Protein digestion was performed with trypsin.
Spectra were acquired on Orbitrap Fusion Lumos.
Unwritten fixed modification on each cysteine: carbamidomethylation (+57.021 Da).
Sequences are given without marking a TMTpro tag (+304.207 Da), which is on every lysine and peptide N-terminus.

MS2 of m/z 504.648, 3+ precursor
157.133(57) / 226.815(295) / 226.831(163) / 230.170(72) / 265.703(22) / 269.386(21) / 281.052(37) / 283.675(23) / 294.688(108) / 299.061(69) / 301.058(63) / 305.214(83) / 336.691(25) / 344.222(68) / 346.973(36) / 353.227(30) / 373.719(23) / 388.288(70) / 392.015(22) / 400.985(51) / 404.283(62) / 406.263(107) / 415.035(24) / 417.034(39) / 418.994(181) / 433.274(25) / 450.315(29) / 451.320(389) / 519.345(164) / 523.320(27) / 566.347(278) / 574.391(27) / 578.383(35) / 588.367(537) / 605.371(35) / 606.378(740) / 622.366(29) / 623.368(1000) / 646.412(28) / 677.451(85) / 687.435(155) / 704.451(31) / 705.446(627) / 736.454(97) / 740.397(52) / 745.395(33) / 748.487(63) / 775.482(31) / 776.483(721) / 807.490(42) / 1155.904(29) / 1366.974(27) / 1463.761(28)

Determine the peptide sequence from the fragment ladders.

The precursor sits at m/z 504.648 with charge 3+, so the neutral mass is 1510.922 Da.

Start at 19.018 (water plus a proton) and follow the y series from the C-terminus:
y1 451.320: +432.302 = K(+304.21)
y2 566.347: +115.027 = D
y3 623.368: +57.021 = G
y4 736.454: +113.086 = L/I
y5 807.490: +71.036 = A
Mass difference, last y ion to MH+: 704.44 = residues not identified by this step

b series (read from the N-terminus; start 1.007, a proton):
b1 406.263: +405.256 = T with the terminal +304.21
b2 519.345: +113.082 = L/I
b3 606.378: +87.033 = S
b4 705.446: +99.068 = V
b5 776.483: +71.037 = A

Match = TLSVAIGDK, mass (calc.) = 1510.922 Da. The steps do not tell L from I, so the letters chosen there are not shown by the ladders.

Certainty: very high
Assignments: 283.675 y2^2, 305.214 whole tag, 406.263 b1, 451.320 y1, 519.345 b2, 566.347 y2, 578.383 a3, 588.367 b3-H2O, 606.378 b3, 623.368 y3, 677.451 a4, 687.435 b4-H2O, 705.446 b4, 736.454 y4, 748.487 a5, 776.483 b5, 807.490 y5